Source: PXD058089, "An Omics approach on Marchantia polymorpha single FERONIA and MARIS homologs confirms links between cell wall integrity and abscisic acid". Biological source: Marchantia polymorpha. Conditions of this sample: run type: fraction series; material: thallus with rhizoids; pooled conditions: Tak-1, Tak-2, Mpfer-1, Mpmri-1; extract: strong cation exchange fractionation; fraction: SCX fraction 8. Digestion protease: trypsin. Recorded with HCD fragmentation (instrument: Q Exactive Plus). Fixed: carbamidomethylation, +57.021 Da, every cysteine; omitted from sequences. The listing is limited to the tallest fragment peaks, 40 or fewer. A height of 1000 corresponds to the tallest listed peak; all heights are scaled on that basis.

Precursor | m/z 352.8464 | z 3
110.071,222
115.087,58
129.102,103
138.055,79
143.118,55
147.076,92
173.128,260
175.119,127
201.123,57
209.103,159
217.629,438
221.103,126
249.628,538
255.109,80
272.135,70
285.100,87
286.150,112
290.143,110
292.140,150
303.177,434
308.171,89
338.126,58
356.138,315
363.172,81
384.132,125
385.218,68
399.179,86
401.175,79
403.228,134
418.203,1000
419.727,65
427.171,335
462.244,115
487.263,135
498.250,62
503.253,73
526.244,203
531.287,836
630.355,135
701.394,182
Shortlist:
1) AM(ox)HAVIDRQ - 0.95
Share of listed intensity explained: 66%
Bond coverage: 7 of 8
Species: Marchantia polymorpha
Precursor neutral mass: 1055.517 Da
Order taken from the database: A1-M2
Assignments:
- 418.203: y3+
- 531.287: y4+
- 303.177: y2+
- 427.171: b4+
- 356.138: b3+
- 110.071: imm(H)
- 526.244: b5+
- 701.394: y6+
- 209.103: internal-HA
- 292.140: b3-CH4SO+
- 630.355: y5+
- 462.244: b5-CH4SO+
- 286.150: y2-NH3+
- 147.076: y1+
- 308.171: internal-HAV
- 285.100: internal-M(ox)H
- 399.179: a4+
- 401.175: y3-NH3+
- 272.135: internal-DR
- 385.218: internal-IDR
- 419.727: y7++
- 498.250: a5+
- 338.126: b3-H2O+